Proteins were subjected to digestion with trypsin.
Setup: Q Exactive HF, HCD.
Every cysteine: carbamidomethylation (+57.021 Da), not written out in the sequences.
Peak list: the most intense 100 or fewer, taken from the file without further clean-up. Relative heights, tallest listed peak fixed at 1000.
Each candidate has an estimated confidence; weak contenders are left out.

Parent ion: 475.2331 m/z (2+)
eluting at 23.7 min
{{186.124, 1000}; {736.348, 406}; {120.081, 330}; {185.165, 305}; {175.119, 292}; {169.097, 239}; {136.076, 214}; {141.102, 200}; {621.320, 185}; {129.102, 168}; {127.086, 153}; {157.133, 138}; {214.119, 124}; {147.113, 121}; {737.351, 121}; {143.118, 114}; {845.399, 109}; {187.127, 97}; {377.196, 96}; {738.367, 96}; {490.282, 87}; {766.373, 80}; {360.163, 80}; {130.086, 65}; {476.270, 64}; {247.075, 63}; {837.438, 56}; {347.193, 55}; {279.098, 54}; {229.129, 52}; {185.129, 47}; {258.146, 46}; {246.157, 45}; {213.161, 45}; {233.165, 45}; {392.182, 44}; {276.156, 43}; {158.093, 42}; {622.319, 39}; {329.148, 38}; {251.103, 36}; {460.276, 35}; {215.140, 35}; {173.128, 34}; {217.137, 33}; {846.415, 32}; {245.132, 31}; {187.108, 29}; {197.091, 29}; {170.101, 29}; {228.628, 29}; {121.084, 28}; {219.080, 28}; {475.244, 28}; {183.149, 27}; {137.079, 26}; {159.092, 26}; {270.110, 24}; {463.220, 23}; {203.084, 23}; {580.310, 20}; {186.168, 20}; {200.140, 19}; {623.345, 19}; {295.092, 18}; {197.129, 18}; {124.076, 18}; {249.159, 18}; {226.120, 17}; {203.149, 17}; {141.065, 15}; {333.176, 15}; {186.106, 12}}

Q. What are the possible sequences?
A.
* NVDMIMAR (99%)

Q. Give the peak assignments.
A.
186.124 a2
736.348 y6
175.119 y1
621.320 y5
214.119 b2
737.351 y6 isotope
187.127 a2 isotope
377.196 y3
490.282 y4
247.075 int. DM
229.129 y2-NH3
246.157 y2
158.093 y1-NH3
622.319 y5 isotope
329.148 b3
217.137 int. MI-CO
245.132 int. MI
197.091 b2-NH3
219.080 int. DM-CO
203.084 int. MA
Further peaks fit a co-eluting peptide: IVDYLAEK, charge 2, m/z 475.76; its peaks: y1 147.113, b2 213.161, y2 276.156, y3 347.193, y4 460.276, y5 623.345, y6 738.367, y7 837.438